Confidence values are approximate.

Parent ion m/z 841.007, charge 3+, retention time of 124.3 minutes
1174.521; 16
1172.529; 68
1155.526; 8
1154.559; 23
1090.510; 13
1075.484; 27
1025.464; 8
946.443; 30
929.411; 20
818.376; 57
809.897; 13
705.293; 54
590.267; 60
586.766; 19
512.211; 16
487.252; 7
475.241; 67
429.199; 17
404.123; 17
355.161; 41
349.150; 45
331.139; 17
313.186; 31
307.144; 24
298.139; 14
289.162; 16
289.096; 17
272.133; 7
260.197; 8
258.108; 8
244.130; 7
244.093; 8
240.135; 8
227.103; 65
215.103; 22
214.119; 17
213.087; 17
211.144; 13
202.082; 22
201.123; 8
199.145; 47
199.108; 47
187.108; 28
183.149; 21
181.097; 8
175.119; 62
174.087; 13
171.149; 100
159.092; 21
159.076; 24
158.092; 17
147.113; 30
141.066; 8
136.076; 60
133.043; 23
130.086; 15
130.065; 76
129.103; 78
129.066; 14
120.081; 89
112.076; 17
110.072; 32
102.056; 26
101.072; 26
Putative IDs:
#1 NSFYM(ox)GTC(cam)QDEPEQLDDWNR, 99%
Chemical formula: C105H149N29O40S2 | Backbone bonds with an ion: 12 of 19 | From protein: Nuclear mitotic apparatus protein 1 (NUMA1, Q14980) | Residues: 1900-1919 | Organism: Homo sapiens | Precursor neutral mass: 2519.999 Da | Order taken from the database: N1-S2, M5-E11
Matched peaks:
120.081  imm(F)
1172.529  y9
475.241  y3
227.103  internal-EP
175.119  y1
136.076  imm(Y)
590.267  y4
818.376  y6
705.293  y5
199.108  internal-EP-CO
349.150  b3
355.161  internal-PEQ
946.443  y7
1075.484  y8
101.072  imm(Q)
102.056  imm(E)
159.076  internal-GT
133.043  imm(C(cam))
202.082  b2
159.092  imm(W)
929.411  y7-NH3
586.766  y9++
158.092  y1-NH3
404.123  internal-C(cam)QD
289.096  internal-C(cam)Q
331.139  b3-H2O
289.162  y2
512.211  b4
174.087  a2
258.108  internal-EQ
244.093  internal-QD
141.066  internal-GT-H2O
272.133  y2-NH3

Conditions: The sample was taken from Homo sapiens. Sample details: material: peripheral blood mononuclear cells; treatment: inflammatory stimulation plus dexamethasone; extract: nuclear proteins; method: Q Exactive LC-MS/MS. The digestion used trypsin. Ion dissociation was performed by HCD.